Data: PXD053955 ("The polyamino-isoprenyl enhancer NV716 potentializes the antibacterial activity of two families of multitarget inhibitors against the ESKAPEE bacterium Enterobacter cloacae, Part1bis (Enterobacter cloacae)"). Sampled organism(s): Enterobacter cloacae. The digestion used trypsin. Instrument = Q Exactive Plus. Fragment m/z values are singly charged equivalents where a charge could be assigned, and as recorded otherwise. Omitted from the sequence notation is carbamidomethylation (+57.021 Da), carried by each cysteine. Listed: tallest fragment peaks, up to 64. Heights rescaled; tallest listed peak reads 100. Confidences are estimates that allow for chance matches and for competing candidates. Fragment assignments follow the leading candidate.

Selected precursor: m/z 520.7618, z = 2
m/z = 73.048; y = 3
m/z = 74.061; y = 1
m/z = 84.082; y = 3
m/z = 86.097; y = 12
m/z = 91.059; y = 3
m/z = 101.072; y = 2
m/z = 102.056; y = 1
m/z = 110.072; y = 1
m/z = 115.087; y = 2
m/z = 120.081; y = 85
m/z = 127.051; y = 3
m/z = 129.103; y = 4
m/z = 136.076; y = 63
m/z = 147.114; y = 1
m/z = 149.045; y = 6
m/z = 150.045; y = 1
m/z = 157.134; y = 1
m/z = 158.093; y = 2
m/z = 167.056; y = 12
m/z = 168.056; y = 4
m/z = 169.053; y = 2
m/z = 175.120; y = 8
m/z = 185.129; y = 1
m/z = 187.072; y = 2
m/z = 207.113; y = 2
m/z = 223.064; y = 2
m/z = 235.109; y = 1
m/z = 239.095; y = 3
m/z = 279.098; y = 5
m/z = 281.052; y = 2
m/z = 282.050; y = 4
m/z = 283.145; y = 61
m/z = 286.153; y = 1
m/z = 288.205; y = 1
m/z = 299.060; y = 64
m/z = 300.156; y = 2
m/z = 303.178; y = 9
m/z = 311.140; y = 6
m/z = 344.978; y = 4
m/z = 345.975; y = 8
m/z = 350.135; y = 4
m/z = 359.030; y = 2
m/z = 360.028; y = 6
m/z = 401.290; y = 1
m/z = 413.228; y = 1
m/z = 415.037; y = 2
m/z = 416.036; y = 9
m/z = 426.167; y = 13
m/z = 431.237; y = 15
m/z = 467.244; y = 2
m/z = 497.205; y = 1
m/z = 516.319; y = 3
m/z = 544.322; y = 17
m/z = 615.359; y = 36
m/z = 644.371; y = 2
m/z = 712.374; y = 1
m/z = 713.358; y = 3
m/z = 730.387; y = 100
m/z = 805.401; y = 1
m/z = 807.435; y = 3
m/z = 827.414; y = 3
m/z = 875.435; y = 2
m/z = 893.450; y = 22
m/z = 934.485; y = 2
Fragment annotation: 730.387 y7; 120.081 Imm-F; 136.076 Imm-Y; 283.145 a2; 615.359 y6; 893.450 y8; 544.322 y5; 431.237 y4; 426.167 b3; 86.097 Imm-L/I; 303.178 y3; 175.120 y1; 311.140 b2; 279.098 int YD; 350.135 int YDA; 713.358 y7-NH3; 300.156 int DAL; 158.093 y1-NH3; 875.435 y8-H2O; 187.072 int DA; 101.072 Imm-Q; 286.153 y3-NH3; 157.134 int AL-CO; 413.228 y4-H2O; 497.205 b4; 712.374 y7-H2O; 185.129 int AL
ID: FYDALQGAR (almost certain)
Calculated mass: 1039.5087 Da
Matched intensity: 73%